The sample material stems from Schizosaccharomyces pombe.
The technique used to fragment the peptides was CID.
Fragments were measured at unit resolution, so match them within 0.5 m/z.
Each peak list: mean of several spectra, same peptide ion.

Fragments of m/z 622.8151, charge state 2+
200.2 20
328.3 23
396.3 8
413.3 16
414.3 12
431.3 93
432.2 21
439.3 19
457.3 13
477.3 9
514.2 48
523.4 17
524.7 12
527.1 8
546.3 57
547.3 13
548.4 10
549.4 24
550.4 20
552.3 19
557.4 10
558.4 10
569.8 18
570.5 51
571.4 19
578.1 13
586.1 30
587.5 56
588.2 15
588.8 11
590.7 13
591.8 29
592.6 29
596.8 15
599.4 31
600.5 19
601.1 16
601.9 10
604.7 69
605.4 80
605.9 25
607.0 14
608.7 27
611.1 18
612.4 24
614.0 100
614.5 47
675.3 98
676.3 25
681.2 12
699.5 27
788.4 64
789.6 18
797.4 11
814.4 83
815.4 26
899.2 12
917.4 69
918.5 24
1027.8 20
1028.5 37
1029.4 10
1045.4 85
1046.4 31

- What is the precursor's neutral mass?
  1243.616 Da, i.e. (m/z − 1.00728) × 2.

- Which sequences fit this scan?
  AKQEIEDQQR (0.99)

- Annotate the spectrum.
  y3 (431.3), y4 (546.3), y5 (675.3), y6 (788.4), y7 (917.4), y8 (1045.4), y8(2+) (523.4), y9(2+) (587.5), b2 (200.2), b3 (328.3), b4 (457.3), b6 (699.5), b7 (814.4), y3-H2O (413.3), b4-H2O (439.3), b5-H2O (552.3), b7-NH3 (797.4), parent-H2O(2+) (614.0), y3 M+1 (432.2), y4 M+1 (547.3), y5 M+1 (676.3), y6 M+1 (789.6), b7 M+1 (815.4), y7 M+1 (918.5), y8 M+1 (1046.4)

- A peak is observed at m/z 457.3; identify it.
  m/z 457.3 is due to b4, that is, the first 4 residues (AKQE), charge 1+.

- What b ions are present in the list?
  b2, b3, b4, b6 and b7.